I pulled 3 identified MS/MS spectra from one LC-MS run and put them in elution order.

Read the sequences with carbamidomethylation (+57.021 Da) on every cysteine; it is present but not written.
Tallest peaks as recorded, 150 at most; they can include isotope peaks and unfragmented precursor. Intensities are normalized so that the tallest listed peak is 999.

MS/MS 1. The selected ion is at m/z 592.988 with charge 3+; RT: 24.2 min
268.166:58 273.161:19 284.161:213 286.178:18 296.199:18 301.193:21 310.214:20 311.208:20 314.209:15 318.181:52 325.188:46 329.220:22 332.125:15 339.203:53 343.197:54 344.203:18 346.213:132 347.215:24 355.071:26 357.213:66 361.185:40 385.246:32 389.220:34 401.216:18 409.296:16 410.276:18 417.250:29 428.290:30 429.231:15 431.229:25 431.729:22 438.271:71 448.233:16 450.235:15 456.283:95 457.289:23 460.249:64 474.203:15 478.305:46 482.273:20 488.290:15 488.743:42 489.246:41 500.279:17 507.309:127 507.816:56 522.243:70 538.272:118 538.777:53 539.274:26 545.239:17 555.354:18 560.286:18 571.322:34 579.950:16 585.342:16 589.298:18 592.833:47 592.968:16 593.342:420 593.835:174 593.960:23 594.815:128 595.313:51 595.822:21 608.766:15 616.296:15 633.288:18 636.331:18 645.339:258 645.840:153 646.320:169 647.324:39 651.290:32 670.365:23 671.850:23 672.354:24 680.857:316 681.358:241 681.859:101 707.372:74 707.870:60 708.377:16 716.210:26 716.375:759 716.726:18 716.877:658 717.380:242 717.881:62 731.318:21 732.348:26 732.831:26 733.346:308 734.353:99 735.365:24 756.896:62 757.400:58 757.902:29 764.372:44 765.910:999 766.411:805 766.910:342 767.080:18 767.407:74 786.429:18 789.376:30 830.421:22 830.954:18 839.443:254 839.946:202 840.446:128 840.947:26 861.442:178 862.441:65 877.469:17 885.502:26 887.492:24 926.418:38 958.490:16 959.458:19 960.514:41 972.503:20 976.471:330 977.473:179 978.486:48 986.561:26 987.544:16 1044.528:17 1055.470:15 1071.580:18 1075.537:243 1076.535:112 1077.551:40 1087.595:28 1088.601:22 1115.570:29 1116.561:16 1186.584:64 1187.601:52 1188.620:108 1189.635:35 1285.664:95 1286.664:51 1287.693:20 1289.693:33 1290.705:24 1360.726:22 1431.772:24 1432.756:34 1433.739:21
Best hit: VFVAATLVDKSGEVDAR (99%)
Calculated mass: 1775.9418 Da
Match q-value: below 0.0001
Observed mass: 1775.942 Da
Stretches of unproven order: D15-R17
Marked peaks:
internal ATL-H2O 268.166
internal ATL 286.178
internal TLV-H2O 296.199
internal TLV 314.209
internal FVA 318.181
internal VDK 343.197
internal VDK iso1 344.203
b3 346.213
b3 iso1 347.215
internal AATL 357.213
y3 361.185
internal ATLV 385.246
internal FVAA 389.220
b4 417.250
internal TLVD 429.231
y8++ 431.229
y8++ iso1 431.729
internal LVDK 456.283
internal LVDK iso1 457.289
y4 460.249
b5 488.290
y9++ 488.743
y9++ iso1 489.246
y10++ 538.272
y10++ iso1 538.777
y10++ iso2 539.274
b6-H2O 571.322
y5 589.298
y11++ 594.815
y11++ iso1 595.313
y12-H2O++ 636.331
y12++ 645.339
y12++ iso1 645.840
y6 646.320
y6 iso1 647.324
y13-H2O++ 671.850
y13-H2O++ iso1 672.354
y13++ 680.857
y13++ iso1 681.358
y13++ iso2 681.859
y14-H2O++ 707.372
y14-H2O++ iso1 707.870
y14-H2O++ iso2 708.377
y14++ 716.375
y14++ iso1 716.877
y14++ iso2 717.380
y14++ iso3 717.881
y7 733.346
y7 iso1 734.353
y15++ 765.910
y15++ iso1 766.411
y15++ iso2 766.910
y15++ iso3 767.407
y16++ 839.443
y16++ iso1 839.946
y16++ iso2 840.446
y16++ iso3 840.947
y8 861.442
y8 iso1 862.441
y9 976.471
y9 iso1 977.473
y10 1075.537
y10 iso1 1076.535
y11 1188.620

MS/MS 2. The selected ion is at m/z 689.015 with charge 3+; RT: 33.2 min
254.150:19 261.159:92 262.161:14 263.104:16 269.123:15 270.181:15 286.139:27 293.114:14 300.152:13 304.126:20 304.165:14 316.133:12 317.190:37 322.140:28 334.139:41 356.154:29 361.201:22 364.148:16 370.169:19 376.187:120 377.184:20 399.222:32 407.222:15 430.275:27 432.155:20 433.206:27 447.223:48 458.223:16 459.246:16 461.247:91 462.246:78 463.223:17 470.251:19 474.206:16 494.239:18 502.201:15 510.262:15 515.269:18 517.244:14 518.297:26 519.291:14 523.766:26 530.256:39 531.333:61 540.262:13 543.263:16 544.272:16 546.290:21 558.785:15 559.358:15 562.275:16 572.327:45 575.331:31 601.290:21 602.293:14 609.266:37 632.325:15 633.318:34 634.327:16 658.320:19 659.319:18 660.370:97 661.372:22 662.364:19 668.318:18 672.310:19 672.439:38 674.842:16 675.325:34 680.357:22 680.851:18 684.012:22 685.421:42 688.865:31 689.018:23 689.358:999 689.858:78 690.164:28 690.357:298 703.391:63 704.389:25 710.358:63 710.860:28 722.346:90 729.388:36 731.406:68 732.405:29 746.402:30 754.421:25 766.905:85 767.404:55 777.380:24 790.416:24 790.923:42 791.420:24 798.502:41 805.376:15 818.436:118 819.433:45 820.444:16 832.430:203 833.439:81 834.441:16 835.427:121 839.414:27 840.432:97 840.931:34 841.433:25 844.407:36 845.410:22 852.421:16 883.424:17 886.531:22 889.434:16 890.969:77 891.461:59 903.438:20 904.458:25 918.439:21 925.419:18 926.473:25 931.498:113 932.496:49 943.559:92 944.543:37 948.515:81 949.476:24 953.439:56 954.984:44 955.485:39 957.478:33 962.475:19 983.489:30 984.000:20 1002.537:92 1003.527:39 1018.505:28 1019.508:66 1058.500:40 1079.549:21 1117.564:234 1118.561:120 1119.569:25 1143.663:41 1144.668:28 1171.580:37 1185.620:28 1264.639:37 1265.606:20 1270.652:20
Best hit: LGVYEALTDGPMSAETLAAR (99%)
Calculated mass: 2064.0198 Da
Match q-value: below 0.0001
Observed mass: 2064.023 Da
Stretches of unproven order: L1-V3, Y4-E5, T8-D9, A18-R20
Marked peaks:
b3 270.181
y3 317.190
y4 430.275
y10++ 523.766
y5 531.333
y11-H2O++ 543.263
b5-H2O 544.272
b5 562.275
y12-NH3++ 601.290
b6 633.318
b6 iso1 634.327
y6 660.370
y6 iso1 661.372
y7 731.406
y7 iso1 732.405
b7 746.402
y8 818.436
y8 iso1 819.433
y17-H2O++ 889.434
y9 949.476
b9 962.475
b10 1019.508
Likely co-fragmented peptide: LFDAVEQLTWR (2+), giving b2 261.159, b3 376.187, b4 447.223, y3 462.246, b5 546.290, y4 575.331, y5 703.391, y6 832.430, y7 931.498, y8 1002.537, y9 1117.564

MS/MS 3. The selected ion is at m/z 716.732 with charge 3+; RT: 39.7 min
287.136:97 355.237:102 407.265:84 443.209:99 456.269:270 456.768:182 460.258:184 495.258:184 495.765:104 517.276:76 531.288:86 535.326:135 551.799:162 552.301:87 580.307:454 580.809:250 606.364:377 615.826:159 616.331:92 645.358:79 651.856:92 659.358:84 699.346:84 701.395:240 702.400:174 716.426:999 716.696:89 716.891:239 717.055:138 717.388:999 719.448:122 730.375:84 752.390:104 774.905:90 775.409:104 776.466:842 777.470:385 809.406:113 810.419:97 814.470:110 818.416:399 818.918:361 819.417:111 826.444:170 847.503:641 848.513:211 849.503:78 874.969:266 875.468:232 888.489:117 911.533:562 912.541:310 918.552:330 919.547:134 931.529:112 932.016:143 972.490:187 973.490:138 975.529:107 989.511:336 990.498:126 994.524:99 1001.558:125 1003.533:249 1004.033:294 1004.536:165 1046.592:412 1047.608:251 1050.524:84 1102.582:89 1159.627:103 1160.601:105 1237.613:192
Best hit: LGAISNNVGYLGAAAGIAQFIK (99%)
Calculated mass: 2147.1739 Da
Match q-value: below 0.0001
Observed mass: 2147.174 Da
Stretches of unproven order: L1-I4, S5-G9, F20-K22
Marked peaks:
b4 355.237
y3 407.265
internal IAQF 460.258
y4 535.326
y5 606.364
y6 719.448
b8-NH3 752.390
y7 776.466
y7 iso1 777.470
b9-NH3 809.406
b9 826.444
y8 847.503
y8 iso1 848.513
y18-H2O++ 888.489
y9 918.552
y9 iso1 919.547
b10-NH3 972.490
b10-NH3 iso1 973.490
b10 989.511
y11 1046.592
b11 1102.582
b12 1159.627

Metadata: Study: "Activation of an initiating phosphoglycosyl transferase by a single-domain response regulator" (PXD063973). The sample material stems from Myxococcus xanthus DK 1622. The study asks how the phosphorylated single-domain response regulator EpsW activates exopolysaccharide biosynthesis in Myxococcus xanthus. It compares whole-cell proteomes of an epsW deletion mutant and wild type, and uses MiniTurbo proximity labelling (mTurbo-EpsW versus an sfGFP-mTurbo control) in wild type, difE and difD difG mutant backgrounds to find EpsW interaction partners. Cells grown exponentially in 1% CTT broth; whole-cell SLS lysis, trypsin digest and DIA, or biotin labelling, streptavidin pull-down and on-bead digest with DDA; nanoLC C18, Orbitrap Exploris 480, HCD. Experimental condition: strain: DK1622 background; material: cells. Protease used: trypsin. Acquisition: HCD on Orbitrap Exploris 480.